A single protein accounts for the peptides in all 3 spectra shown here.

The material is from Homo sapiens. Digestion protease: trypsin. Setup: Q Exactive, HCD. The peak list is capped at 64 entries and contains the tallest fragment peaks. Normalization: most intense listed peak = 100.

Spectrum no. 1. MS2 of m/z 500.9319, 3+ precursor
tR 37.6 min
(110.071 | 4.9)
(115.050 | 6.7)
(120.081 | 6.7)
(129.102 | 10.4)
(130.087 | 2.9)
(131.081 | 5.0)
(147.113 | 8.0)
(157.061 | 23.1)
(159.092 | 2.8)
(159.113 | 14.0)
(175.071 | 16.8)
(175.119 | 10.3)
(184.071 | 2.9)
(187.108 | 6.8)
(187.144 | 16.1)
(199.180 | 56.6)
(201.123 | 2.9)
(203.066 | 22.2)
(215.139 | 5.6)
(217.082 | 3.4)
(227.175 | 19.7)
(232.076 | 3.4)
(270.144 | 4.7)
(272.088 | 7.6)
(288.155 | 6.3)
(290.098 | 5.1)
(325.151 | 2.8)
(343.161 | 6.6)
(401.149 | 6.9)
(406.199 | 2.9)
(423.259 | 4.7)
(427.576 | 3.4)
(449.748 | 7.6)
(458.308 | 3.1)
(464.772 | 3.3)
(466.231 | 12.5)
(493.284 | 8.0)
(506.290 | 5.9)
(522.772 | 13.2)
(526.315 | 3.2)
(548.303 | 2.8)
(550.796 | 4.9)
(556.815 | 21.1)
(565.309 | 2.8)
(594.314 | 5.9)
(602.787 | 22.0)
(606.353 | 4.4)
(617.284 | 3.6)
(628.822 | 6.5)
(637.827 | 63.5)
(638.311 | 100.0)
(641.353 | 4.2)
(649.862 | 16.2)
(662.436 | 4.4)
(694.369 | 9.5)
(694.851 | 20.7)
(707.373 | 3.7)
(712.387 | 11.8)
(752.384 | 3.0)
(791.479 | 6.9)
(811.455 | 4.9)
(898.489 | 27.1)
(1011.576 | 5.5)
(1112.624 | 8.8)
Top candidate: SDSVTISVWNHKK (confident)
Marked peaks:
147.113	y1
526.315	y4
712.387	y5
811.455	y6
898.489	y7
449.748	y7²⁺
1011.576	y8
506.290	y8²⁺
1112.624	y9
556.815	y9²⁺
606.353	y10²⁺
649.862	y11²⁺
707.373	y12²⁺
203.066	b2
290.098	b3
129.102	y1-H2O
130.087	y1-NH3
548.303	y9-NH3²⁺
641.353	y11-NH3²⁺
272.088	b3-H2O
175.071	a2
270.144	internal SVT-H2O
288.155	internal SVT
110.071	imm H
159.092	imm W

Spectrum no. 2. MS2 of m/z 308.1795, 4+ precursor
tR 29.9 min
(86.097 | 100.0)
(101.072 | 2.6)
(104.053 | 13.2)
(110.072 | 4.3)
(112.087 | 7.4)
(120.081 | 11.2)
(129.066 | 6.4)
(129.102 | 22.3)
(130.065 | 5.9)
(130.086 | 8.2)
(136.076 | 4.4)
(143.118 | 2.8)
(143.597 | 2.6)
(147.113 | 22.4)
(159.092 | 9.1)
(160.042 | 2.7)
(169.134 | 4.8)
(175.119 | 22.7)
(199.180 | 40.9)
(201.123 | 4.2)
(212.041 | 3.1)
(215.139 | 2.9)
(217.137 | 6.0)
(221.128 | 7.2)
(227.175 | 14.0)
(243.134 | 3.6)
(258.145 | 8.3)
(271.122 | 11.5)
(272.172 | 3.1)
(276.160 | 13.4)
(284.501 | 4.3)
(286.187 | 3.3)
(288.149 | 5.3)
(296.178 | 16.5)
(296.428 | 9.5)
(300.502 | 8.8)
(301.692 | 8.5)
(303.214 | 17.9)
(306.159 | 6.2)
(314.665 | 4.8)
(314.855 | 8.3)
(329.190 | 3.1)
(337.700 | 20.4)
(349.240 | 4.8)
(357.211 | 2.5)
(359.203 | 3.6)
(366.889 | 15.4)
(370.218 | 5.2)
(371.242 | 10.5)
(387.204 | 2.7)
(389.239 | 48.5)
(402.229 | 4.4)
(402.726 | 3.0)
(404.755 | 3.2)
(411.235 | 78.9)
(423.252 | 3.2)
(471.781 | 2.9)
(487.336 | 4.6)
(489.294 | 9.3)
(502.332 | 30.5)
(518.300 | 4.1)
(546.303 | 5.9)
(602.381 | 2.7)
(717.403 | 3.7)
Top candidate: MRPKDLWKR (confident)
Marked peaks:
175.119	y1
303.214	y2
489.294	y3
602.381	y4
301.692	y4²⁺
717.403	y5
359.203	y5²⁺
423.252	y6²⁺
471.781	y7²⁺
314.855	y7³⁺
366.889	y8³⁺
288.149	b2
314.665	b5²⁺
286.187	y2-NH3
143.597	y2-NH3²⁺
271.122	b2-NH3
357.211	a3
86.097	imm L/I
104.053	imm M
112.087	imm R-NH3
159.092	imm W

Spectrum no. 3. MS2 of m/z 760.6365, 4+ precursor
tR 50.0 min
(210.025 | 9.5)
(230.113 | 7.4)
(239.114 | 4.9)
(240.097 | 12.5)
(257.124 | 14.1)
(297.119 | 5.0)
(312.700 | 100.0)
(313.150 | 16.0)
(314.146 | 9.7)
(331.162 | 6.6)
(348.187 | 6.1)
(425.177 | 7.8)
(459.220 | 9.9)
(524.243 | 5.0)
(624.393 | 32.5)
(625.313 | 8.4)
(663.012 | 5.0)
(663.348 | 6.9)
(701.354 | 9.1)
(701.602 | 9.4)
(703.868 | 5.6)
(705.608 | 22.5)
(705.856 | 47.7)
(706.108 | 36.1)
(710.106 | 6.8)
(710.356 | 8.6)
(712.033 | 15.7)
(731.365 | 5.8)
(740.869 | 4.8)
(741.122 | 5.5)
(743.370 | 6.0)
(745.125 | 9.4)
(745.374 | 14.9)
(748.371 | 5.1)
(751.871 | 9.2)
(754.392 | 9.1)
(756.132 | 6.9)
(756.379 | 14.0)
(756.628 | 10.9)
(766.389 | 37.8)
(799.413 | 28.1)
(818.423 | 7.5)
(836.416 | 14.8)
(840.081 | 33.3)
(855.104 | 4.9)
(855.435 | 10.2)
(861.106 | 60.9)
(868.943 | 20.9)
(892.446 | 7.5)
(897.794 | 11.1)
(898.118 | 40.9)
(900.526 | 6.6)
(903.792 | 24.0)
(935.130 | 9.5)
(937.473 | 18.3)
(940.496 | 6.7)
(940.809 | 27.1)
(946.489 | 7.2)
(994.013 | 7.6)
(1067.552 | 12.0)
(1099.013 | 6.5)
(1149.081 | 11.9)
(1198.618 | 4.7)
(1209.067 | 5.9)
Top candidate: TTQQGQVYFLHTQTGVSTWHDPRVPR (confident)
Marked peaks:
624.393	y5
312.700	y5²⁺
703.868	y12²⁺
754.392	y13²⁺
818.423	y14²⁺
868.943	y15²⁺
937.473	y16²⁺
625.313	y16³⁺
994.013	y17²⁺
663.012	y17³⁺
1067.552	y18²⁺
712.033	y18³⁺
1149.081	y19²⁺
766.389	y19³⁺
1198.618	y20²⁺
799.413	y20³⁺
861.106	y22³⁺
903.792	y23³⁺
710.106	y24⁴⁺
331.162	b3
459.220	b4
743.370	b7
313.150	b3-H2O
756.132	precursor-H2O⁴⁺
756.379	precursor-NH3⁴⁺
230.113	internal TQ
239.114	internal HT
257.124	internal QQ
314.146	internal QQG
663.348	y17³⁺ iso1
710.356	y24⁴⁺ iso1
756.628	precursor-NH3⁴⁺ iso1

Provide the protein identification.
E3 ubiquitin-protein ligase SMURF2 (SMURF2, Q9HAU4).

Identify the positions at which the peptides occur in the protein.
SDSVTISVWNHKK (72-84), TTQQGQVYFLHTQTGVSTWHDPRVPR (261-286), MRPKDLWKR (413-421).

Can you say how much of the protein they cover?
Together they cover 48 out of 748 residues (6%).